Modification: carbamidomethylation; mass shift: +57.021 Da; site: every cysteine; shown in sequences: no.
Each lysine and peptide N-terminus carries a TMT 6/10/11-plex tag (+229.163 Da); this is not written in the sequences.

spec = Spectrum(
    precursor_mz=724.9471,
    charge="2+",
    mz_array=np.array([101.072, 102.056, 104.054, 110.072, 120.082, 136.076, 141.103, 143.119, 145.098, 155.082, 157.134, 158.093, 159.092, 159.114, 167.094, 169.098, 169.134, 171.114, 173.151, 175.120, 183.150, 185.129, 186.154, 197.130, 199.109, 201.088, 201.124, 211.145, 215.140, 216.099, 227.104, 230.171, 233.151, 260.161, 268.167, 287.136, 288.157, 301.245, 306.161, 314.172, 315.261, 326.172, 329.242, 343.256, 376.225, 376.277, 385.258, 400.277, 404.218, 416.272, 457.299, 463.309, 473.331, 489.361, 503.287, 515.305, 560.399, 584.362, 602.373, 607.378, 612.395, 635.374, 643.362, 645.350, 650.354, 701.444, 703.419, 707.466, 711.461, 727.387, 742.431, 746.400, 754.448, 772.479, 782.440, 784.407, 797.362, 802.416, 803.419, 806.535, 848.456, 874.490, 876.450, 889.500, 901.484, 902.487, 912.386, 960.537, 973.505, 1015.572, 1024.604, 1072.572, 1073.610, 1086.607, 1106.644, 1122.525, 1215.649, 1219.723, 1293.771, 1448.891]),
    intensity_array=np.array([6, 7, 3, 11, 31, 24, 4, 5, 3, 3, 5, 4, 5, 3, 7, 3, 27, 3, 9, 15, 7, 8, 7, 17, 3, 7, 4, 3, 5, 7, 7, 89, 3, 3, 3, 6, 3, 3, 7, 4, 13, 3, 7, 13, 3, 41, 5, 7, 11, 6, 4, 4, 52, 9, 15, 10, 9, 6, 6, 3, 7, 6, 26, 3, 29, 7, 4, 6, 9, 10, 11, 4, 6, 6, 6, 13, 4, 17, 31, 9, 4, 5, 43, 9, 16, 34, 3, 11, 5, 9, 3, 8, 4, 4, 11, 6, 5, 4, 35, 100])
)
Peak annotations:
376.28: y(1)
489.36: y(2)
560.40: y(3)
707.47: y(4)
806.54: y(5)
1106.64: y(9)
343.26: b(1)
400.28: b(2)
457.30: b(3)
643.36: b(5)
742.43: b(6)
889.50: b(7)
960.54: b(8)
315.26: a(1)
1448.89: precursor
120.08: Imm-F
230.17: tag ion
Top candidate: IGGADVFALK, 99%
Modified residues: only the fixed ones; Monoisotopic mass: 1447.8804 Da; Matched intensity: 35%; Backbone bonds with an ion: 8 of 9; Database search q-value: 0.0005; Precursor neutral mass: 1447.880 Da

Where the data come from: Derived from Cupriavidus necator H16. Experimental condition: strain: H16; material: cells. Protein cleavage by trypsin. The instrument was Q Exactive. The software merged each recognised isotope cluster into one peak at charge 1.